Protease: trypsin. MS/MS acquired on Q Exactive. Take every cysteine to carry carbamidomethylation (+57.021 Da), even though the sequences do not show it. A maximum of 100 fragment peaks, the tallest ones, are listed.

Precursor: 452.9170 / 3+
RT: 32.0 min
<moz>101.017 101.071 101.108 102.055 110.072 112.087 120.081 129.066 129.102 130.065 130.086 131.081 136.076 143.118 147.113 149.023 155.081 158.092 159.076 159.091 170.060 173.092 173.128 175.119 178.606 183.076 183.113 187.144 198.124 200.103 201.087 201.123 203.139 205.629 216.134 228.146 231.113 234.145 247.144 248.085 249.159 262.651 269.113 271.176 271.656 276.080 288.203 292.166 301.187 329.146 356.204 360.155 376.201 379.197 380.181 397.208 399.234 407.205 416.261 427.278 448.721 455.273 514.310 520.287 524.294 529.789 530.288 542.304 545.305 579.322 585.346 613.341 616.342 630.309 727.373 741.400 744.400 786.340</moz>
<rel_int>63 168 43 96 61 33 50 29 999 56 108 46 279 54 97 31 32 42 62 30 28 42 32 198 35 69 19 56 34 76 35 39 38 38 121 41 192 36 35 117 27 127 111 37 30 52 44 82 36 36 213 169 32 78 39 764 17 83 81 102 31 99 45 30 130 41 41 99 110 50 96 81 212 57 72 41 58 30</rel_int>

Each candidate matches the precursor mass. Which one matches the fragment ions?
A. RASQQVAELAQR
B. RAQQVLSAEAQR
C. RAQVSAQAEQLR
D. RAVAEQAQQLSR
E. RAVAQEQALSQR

Result: C, RAQVSAQAEQLR.

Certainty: confident
Peaks accounted for: immonium Q (101.071), immonium E (102.055), immonium R-NH3 (112.087), y1-NH3 (158.092), y1 (175.119), b3++ (178.606), b2 (228.146), b5-H2O++ (262.651), y2-NH3 (271.176), b5++ (271.656), y2 (288.203), int. QAE (329.146), b3 (356.204), y3-NH3 (399.234), y3 (416.261), a4 (427.278), b4 (455.273), a5 (514.310), b5-H2O (524.294), b5 (542.304), y4 (545.305), a6 (585.346), b6 (613.341), y5 (616.342), y6-NH3 (727.373), b7 (741.400), y6 (744.400)